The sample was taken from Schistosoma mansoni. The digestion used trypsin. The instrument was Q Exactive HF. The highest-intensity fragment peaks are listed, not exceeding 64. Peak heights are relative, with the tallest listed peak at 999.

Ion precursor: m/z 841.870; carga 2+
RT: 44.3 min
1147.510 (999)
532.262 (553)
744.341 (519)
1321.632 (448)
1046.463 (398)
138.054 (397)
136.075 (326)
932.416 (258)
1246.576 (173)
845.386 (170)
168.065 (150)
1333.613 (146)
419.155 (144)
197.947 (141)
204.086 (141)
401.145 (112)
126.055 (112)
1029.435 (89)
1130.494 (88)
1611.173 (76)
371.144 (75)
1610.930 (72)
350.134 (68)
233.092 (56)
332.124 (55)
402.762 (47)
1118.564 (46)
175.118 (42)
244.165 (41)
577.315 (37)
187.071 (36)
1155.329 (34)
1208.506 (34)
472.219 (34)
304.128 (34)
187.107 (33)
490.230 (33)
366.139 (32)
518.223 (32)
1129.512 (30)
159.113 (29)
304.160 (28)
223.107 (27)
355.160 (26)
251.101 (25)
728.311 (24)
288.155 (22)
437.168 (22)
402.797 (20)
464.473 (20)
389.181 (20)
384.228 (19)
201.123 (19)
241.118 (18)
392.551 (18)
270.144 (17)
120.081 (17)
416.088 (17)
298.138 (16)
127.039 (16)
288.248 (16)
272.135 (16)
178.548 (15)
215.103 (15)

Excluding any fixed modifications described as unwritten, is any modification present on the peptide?
No, there is none to report.

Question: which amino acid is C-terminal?
R (arginine).

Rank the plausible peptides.
EGYSVTNSTPDGWNR (confident, 99%)

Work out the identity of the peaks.
m/z 136.075: imm Y
m/z 159.113: int(SV-CO)
m/z 175.118: y1
m/z 187.071: b2
m/z 187.107: int(SV)
m/z 201.123: int(VT)
m/z 223.107: int(YS-CO)
m/z 233.092: int(YS-H2O)
m/z 251.101: int(YS)
m/z 270.144: int(SVT-H2O)
m/z 272.135: y2-NH3
m/z 288.155: int(SVT)
m/z 332.124: b3-H2O
m/z 350.134: b3
m/z 419.155: b4-H2O
m/z 437.168: b4
m/z 518.223: b5-H2O
m/z 532.262: y4
m/z 744.341: y6
m/z 845.386: y7
m/z 932.416: y8
m/z 1029.435: y9-NH3
m/z 1046.463: y9
m/z 1130.494: y10-NH3
m/z 1147.510: y10
m/z 1208.506: b12
m/z 1246.576: y11
m/z 1333.613: y12

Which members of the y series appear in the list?
y1, y4, y6, y7, y8, y9, y10, y11 and y12.

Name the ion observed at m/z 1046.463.
It is y9 at m/z 1046.463: the last 9 residues (NSTPDGWNR), charge 1+.

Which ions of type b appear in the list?
b2, b3, b4 and b12.